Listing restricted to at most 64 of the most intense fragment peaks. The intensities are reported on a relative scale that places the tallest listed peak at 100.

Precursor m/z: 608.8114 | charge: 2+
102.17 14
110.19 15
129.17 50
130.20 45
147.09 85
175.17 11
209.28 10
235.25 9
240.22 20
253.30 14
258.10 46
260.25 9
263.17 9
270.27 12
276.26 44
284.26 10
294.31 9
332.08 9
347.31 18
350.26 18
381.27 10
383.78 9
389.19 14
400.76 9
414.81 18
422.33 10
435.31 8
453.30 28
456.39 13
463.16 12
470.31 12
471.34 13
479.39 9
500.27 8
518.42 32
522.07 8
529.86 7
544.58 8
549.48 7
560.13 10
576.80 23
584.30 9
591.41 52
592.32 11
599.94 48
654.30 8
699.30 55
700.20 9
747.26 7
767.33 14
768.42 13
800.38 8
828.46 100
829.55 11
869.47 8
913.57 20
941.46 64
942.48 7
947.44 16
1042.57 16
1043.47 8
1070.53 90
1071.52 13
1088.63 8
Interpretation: IRGEQDELEK (99%)
Modified residues: none | Chemical formula: C50H85N15O20 | Theoretical neutral mass: 1215.6095 Da | Share of listed intensity explained: 59% | Precursor neutral mass: 1215.608 Da
What each peak is: 129.17 -> y1-H2O | 147.09 -> y1 | 258.10 -> y2-H2O | 270.27 -> b2 | 276.26 -> y2 | 381.27 -> y6^2+ | 389.19 -> y3 | 414.81 -> b7^2+ | 456.39 -> b4 | 500.27 -> y4-H2O | 518.42 -> y4 | 584.30 -> b5 | 599.94 -> precursor-H2O^2+ | 699.30 -> b6 | 700.20 -> b6 isotope | 800.38 -> a7 | 828.46 -> b7 | 829.55 -> b7 isotope | 941.46 -> b8 | 942.48 -> b8 isotope | 947.44 -> y8 | 1042.57 -> a9 | 1070.53 -> b9 | 1071.52 -> b9 isotope

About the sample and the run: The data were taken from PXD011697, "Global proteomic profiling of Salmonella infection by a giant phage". Cells pelleted, boiled in SDS buffer, separated on 12% SDS-PAGE, each lane cut into six slices, reduced (TCEP), alkylated (iodoacetamide), trypsin digested in gel; HPLC-ESI-MS/MS on Orbitrap Fusion Lumos. Conditions of this sample: organism: Salmonella enterica serovar Typhimurium; material: cells; medium: M9CA medium with glucose. The protease here was trypsin. Instrument | Orbitrap Fusion Lumos. Fragment masses are of low resolution, good to about 0.5 m/z.